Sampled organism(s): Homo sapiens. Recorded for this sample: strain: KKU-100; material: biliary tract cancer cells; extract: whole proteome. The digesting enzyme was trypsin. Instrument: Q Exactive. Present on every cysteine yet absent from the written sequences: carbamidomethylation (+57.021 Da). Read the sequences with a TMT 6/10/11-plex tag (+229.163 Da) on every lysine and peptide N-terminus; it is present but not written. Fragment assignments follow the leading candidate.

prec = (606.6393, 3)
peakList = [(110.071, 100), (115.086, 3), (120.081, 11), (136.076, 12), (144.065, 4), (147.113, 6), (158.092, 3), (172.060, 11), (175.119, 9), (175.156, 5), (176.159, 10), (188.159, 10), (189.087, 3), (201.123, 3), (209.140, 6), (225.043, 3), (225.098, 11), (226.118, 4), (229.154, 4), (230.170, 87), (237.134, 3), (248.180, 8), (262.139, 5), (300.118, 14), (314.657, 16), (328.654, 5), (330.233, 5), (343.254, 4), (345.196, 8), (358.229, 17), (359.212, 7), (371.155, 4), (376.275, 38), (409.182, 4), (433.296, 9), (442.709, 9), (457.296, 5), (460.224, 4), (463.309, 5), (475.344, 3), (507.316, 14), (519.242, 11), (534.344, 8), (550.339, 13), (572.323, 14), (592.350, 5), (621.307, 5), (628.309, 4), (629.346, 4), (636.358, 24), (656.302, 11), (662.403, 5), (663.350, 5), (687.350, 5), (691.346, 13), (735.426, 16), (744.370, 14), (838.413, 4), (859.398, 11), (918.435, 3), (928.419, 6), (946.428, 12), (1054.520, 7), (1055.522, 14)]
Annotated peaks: [(376.275, "y1"), (507.316, "y2"), (636.358, "y3"), (735.426, "y4"), (358.229, "b1"), (457.296, "b2"), (572.323, "b3"), (629.346, "b4"), (744.370, "b5"), (859.398, "b6"), (946.428, "b7"), (656.302, "b10^2"), (359.212, "y4-H2O^2"), (928.419, "b7-H2O"), (330.233, "a1"), (918.435, "a7"), (209.140, "internal HV-CO"), (225.098, "internal SH"), (237.134, "internal HV"), (110.071, "Imm-H"), (230.170, "cleaved tag")]
Candidate: QVDGDN[Deamidated]SHVEMK
Posterior probability: 99%
Modified residues: deamidation on N6
Calculated mass: 1816.9031 Da
Share of listed intensity explained: 58%
Bond coverage: 11 of 11
Taxon: Homo sapiens
Measured neutral mass: 1816.896 Da
Order taken from the database: none